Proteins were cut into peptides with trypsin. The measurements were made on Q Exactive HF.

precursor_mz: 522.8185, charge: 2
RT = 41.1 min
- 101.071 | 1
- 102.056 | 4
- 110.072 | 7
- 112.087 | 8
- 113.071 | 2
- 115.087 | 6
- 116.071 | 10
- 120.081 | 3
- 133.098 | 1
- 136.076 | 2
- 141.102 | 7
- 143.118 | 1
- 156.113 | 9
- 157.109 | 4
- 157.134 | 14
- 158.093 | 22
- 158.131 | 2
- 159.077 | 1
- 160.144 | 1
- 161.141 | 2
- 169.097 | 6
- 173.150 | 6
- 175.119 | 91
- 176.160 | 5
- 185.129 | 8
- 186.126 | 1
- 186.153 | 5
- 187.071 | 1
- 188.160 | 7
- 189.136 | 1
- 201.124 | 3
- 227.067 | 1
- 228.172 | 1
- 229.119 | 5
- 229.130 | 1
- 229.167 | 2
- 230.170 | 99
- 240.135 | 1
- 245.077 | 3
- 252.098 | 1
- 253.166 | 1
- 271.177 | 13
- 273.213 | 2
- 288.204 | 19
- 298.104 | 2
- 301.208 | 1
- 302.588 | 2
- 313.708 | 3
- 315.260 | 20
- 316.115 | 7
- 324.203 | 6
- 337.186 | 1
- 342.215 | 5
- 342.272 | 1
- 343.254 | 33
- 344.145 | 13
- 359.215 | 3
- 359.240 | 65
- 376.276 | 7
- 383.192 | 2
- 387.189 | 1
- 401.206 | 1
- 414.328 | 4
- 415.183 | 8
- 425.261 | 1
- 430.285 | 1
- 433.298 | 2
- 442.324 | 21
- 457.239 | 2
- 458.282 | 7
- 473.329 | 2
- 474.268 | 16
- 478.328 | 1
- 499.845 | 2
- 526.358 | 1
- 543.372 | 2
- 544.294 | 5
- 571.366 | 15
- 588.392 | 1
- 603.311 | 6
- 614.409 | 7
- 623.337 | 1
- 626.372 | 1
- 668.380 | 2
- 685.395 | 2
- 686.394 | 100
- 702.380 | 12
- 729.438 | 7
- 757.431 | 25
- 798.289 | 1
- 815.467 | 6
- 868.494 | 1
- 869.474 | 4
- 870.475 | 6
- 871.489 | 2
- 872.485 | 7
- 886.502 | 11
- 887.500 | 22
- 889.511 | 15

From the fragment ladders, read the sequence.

The precursor appears at m/z 522.8185 with charge 2+; its neutral mass is 1043.622 Da.

y ions in order from the C-terminus, measured from water plus a proton (19.018):
y1 175.119: +156.101 = R
y2 288.204: +113.085 = L/I
y3 359.240: +71.036 = A
y4 474.268: +115.028 = D
y5 603.311: +129.043 = E
y6 702.380: +99.069 = V
Beyond the last y ion, up to the whole peptide (MH+): 342.25 = L/I with the terminal +229.16

Series: b; read from: N-terminus; start: a proton (1.007):
b1 343.254: +342.247 = L/I with the terminal +229.16
b2 442.324: +99.070 = V
b3 571.366: +129.042 = E
b4 686.394: +115.028 = D
b5 757.431: +71.037 = A
Between the last b ion and the whole peptide (MH+ - H2O): 269.19 = a gap that may be L/I + R (this step gives no order)

Result: [TMT6plex]-IVEDAIR, 1043.618 Da (calculated). Caveat: nothing in these steps tells L from I.

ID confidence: high, 99%
Fragment assignments: 102.056 (imm. E), 112.087 (imm. R-NH3), 157.109 (y1-H2O), 157.134 (int(AI-CO)), 158.093 (y1-NH3), 159.077 (int(DA-CO)), 175.119 (y1), 185.129 (int(AI)), 187.071 (int(DA)), 201.124 (int(VE-CO)), 227.067 (int(ED-H2O)), 229.119 (int(VE)), 230.170 (intact tag), 245.077 (int(ED)), 271.177 (y2-NH3), 288.204 (y2), 298.104 (int(EDA-H2O)), 315.260 (a1), 316.115 (int(EDA)), 342.215 (y3-NH3), 343.254 (b1), 344.145 (int(VED)), 359.240 (y3), 414.328 (a2), 415.183 (int(VEDA)), 442.324 (b2), 457.239 (y4-NH3), 474.268 (y4), 543.372 (a3), 571.366 (b3), 603.311 (y5), 668.380 (b4-H2O), 686.394 (b4), 702.380 (y6), 729.438 (a5), 757.431 (b5)